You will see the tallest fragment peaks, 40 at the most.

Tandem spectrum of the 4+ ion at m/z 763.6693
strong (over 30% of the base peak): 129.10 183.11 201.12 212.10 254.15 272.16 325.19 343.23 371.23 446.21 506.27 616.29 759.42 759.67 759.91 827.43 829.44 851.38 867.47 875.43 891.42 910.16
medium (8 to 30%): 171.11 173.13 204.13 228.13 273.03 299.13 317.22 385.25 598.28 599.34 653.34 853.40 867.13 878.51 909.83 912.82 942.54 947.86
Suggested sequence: PNIKIFSGSSHQDLSQKIADRLGLELGK
Estimated confidence: 90%
Not ruled out: nothing close
PTMs: none | Chemical formula: C134H223N39O42 | Precursor neutral mass: 3050.648 Da | Order not shown by the fragments: P1-N2, F6-H11, D13-E25, G27-K28
Peak labels:
* 204.13 = y(2)+
* 317.22 = y(3)+
* 878.51 = y(16)++
* 942.54 = y(17)++
* 829.44 = y(23)+++
* 867.13 = y(24)+++
* 909.83 = y(25)+++
* 212.10 = b(2)+
* 325.19 = b(3)+
* 129.10 = y(1)-H2O+
* 599.34 = y(6)-NH3+
* 759.42 = parent-NH3++++
* 759.67 = parent-NH3++++ 13C
* 759.91 = parent-NH3++++ 13C2
* 867.47 = y(24)+++ 13C
* 910.16 = y(25)+++ 13C

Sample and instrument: The biological material was derived from Homo sapiens. The sample was digested using trypsin. The experiment used HCD for fragmentation.